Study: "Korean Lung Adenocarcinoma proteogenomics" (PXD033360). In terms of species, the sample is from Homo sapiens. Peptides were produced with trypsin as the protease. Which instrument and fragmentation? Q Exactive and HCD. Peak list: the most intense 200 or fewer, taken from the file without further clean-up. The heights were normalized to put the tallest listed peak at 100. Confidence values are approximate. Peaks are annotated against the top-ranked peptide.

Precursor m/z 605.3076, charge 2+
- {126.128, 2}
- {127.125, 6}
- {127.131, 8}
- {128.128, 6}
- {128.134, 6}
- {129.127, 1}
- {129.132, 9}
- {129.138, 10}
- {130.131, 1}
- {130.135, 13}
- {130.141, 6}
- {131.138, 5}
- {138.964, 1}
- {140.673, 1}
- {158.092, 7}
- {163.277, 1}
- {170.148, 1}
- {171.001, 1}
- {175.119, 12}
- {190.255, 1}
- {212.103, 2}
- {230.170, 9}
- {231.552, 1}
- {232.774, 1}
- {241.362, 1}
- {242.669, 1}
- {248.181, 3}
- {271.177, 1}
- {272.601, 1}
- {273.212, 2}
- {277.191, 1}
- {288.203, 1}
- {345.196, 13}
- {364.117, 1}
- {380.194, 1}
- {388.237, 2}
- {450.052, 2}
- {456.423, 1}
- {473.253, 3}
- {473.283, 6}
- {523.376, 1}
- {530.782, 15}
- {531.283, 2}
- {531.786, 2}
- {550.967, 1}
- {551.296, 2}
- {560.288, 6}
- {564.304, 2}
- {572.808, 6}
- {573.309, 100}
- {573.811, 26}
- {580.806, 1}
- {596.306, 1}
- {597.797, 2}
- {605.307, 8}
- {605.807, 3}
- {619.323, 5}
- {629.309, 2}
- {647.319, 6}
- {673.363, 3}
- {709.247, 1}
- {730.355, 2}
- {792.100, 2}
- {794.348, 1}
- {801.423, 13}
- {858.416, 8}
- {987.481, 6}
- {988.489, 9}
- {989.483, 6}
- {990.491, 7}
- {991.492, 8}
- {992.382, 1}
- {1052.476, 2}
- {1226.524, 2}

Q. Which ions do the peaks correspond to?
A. 126.128: reporter; 127.125: reporter; 127.131: reporter; 128.128: reporter; 128.134: reporter; 129.127: reporter; 129.132: reporter; 129.138: reporter; 130.131: reporter; 130.135: reporter; 130.141: reporter; 131.138: reporter; 158.092: y(1)-NH3; 175.119: y(1); 230.170: tag ion; 271.177: y(2)-NH3; 288.203: y(2); 345.196: b(1); 473.253: b(2); 560.288: b(3); 573.309: precursor-CH4SO++; 573.811: precursor-CH4SO++ M+1; 596.306: precursor-H2O++; 605.307: precursor++; 605.807: precursor++ M+1; 619.323: a(4); 629.309: b(4)-H2O; 647.319: b(4); 673.363: y(6)-CH4SO; 730.355: b(5)-CH4SO; 794.348: b(5); 801.423: y(7)-CH4SO; 858.416: b(6)-CH4SO

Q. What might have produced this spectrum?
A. [+229.1629]-DQSSM[+15.9949]QLR
Certainty: 99%
Close rivals: none found

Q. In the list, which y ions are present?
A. y1 and y2.

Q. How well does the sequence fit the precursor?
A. The theoretical value, m/z 605.3084, yields a relative error of -1.3 ppm.

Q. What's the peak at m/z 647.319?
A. The m/z 647.319 peak is b(4), meaning the first 4 residues (DQSS), charge 1+.

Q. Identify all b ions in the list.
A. b1, b2, b3, b4 and b5.